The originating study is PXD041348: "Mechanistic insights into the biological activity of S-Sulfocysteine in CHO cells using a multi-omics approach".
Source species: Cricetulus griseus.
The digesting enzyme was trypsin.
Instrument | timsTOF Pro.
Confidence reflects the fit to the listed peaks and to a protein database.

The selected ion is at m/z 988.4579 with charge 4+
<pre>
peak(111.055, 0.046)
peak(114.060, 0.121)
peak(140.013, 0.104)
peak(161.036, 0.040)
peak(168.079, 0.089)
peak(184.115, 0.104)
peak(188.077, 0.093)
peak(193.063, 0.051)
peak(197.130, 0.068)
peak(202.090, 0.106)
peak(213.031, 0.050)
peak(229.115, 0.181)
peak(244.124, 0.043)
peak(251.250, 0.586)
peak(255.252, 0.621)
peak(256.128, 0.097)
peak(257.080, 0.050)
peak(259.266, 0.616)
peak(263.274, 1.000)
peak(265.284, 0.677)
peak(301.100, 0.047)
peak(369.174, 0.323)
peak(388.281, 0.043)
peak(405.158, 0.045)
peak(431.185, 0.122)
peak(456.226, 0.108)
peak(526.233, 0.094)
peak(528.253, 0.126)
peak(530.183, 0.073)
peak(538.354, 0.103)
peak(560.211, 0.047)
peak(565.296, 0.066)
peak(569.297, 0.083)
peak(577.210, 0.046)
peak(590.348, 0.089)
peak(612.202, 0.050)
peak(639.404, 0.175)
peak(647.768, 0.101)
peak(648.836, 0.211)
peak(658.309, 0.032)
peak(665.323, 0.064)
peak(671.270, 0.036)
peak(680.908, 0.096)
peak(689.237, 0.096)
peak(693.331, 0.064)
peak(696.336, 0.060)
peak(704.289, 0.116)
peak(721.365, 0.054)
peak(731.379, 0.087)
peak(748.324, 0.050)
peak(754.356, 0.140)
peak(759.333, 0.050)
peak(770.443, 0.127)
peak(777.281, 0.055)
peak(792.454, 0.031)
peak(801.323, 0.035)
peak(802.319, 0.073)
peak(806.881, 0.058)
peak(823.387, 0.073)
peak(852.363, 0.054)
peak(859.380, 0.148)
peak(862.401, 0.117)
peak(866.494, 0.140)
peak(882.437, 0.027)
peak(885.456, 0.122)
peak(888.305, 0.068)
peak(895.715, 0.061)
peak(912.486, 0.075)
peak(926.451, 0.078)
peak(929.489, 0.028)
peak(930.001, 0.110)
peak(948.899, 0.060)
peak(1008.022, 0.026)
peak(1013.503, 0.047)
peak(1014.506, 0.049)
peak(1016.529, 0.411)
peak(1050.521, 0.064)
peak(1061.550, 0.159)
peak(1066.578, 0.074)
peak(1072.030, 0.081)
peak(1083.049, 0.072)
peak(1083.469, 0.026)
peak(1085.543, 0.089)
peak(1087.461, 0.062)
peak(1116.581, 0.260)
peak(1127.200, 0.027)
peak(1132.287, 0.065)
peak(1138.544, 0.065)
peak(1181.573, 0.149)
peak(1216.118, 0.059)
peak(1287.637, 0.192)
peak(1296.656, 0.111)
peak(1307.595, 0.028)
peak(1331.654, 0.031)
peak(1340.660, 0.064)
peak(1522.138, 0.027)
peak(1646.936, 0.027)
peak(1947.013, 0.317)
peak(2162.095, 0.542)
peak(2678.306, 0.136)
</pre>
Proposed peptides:
* [Acetyl]-AAAEAANC[Carbamidomethyl]IMEVSC[Carbamidomethyl]AQAESSEK[TMTpro]PNAEDMTSK[TMTpro] (99%)
Mods: acetylation on the N-terminus, carbamidomethylation on C8, carbamidomethylation on C14, a TMTpro tag on K22 and a TMTpro tag on K31; Mass error: -6.9 ppm; Bonds covered: 15 of 30; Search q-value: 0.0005; Stretches of unproven order: A1-A3, E4-C8, I9-E11, S13-C14, A15-Q16, A17-E18, E21-K22, P23-N24, S30-K31
Assignments:
b3 256.128
y2 538.354
y3 639.404
y9^2 648.836
y4 770.443
b8 801.323
y5 885.456
y20^3 926.451
y11^2 929.489
y13-NH3^2 1008.022
y6 1014.506
y13^2 1016.529
y14-H2O^2 1072.030
y7 1085.543
y15^2 1116.581
y8-H2O 1181.573
y17^2 1216.118
y18-NH3^2 1287.637
y9 1296.656
y19 2678.306